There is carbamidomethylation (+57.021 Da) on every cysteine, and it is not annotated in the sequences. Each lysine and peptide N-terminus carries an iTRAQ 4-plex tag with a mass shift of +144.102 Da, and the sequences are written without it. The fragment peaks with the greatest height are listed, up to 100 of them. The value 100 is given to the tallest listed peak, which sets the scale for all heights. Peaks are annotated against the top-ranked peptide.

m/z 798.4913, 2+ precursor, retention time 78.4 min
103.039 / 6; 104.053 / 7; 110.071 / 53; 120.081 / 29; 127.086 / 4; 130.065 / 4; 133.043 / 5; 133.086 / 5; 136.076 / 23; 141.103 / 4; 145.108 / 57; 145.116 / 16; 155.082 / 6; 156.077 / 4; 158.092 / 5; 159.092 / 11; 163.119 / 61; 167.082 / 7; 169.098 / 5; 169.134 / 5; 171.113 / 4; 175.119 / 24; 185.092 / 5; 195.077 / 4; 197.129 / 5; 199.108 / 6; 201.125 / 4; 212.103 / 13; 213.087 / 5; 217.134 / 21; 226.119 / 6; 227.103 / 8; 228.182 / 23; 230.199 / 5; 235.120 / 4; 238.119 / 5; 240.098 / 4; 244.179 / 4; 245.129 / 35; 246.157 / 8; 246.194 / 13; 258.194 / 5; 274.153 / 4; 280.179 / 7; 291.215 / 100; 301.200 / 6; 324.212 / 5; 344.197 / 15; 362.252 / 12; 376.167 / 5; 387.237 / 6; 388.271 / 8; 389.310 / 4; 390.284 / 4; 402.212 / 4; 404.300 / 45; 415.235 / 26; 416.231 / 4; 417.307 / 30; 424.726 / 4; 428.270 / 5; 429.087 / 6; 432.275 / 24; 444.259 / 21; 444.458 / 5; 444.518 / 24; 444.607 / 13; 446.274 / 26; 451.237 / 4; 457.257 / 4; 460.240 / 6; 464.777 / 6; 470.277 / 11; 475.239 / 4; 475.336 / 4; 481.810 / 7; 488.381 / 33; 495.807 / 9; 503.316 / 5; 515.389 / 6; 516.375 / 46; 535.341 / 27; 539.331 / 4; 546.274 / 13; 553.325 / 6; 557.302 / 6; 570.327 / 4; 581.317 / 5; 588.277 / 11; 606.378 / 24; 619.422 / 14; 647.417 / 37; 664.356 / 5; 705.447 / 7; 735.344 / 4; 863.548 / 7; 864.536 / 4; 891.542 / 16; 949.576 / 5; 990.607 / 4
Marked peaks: 291.215 (y1 +K), 404.300 (y2 +I), 535.341 (y3 +M), 606.378 (y4 +A), 705.447 (y5 +V), 949.576 (y7 +PF), 417.307 (b1 +K), 516.375 (b2 +V), 647.417 (b3 +M), 891.542 (b5 +PF), 446.274 (b5++), 990.607 (b6 +V), 495.807 (b6++), 389.310 (a1), 488.381 (a2), 619.422 (a3), 863.548 (a5), 344.197 (int PFV), 376.167 (int MPF), 415.235 (int PFVA), 475.239 (int VMPF), 546.274 (int PFVAM), 104.053 (imm(M)), 120.081 (imm(F)), 145.108 (tag ion), 416.231 (int PFVA M+1)
Peptide matches:
1. KVMPFVAMIK [very high, 99%]
Elemental formula: C67[13C]9H130N15[15N]3O14S2; Monoisotopic mass: 1594.9668 Da; Share of listed intensity explained: 46%; Bond coverage: 8 of 9; Protein: Leucine--tRNA ligase, cytoplasmic (LARS1, Q9P2J5); Taxon: Homo sapiens

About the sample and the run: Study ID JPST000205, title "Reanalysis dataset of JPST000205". organism=Homo sapiens. Sample conditions: strain: HCT116; material: cells; health: colorectal cancer; itraq mix: metastatic clone (116, 117) vs non-metastatic parent clone (114, 115). Proteolysis was carried out with trypsin. The instrument used was LTQ Orbitrap Velos.